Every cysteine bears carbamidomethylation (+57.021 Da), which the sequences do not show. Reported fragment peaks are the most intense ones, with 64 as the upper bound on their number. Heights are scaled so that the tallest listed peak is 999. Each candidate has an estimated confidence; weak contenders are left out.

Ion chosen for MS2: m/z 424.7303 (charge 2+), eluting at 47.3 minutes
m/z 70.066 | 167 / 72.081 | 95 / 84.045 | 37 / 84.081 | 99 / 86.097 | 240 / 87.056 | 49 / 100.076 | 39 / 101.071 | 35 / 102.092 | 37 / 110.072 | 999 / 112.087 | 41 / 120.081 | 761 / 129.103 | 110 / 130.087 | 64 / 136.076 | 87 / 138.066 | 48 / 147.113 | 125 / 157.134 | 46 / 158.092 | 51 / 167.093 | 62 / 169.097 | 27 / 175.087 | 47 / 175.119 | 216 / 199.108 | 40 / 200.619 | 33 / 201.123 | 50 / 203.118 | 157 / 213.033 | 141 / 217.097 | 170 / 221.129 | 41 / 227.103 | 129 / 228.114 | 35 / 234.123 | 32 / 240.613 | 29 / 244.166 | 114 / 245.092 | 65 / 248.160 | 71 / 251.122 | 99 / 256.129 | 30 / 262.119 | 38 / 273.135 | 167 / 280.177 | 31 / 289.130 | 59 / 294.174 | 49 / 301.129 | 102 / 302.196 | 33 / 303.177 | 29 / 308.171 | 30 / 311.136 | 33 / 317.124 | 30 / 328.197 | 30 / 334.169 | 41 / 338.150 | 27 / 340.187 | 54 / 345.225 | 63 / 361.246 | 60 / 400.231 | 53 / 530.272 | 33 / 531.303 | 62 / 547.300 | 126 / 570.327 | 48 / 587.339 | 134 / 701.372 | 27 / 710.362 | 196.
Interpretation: FNPELTK
Assignment confidence: 0.95
Modified residues: none
Chemical formula: C39H61N9O12
Calculated mass: 847.4440 Da
Mass error: +2.4 ppm
Share of listed intensity explained: 34%
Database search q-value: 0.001
Organism: Caenorhabditis elegans
Precursor neutral mass: 847.446 Da
Residues the ladder does not order: F1-N2, P3-E4
Ion assignments: 147.113 is y1 | 248.160 is y2 | 361.246 is y3 | 587.339 is y5 | 294.174 is y5++ | 262.119 is b2 | 129.103 is y1-H2O | 130.087 is y1-NH3 | 245.092 is b2-NH3 | 234.123 is a2 | 340.187 is PEL internal | 70.066 is Imm-P | 84.045 is Imm-E-H2O | 84.081 is Imm-K-NH3 | 86.097 is Imm-L/I | 87.056 is Imm-N | 120.081 is Imm-F

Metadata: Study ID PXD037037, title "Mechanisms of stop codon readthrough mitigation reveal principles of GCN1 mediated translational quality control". Species listed for the study: Caenorhabditis elegans and Homo sapiens. The enzyme used for digestion was trypsin. The peptide ions were fragmented by HCD; the mass spectrometer was Q Exactive HF.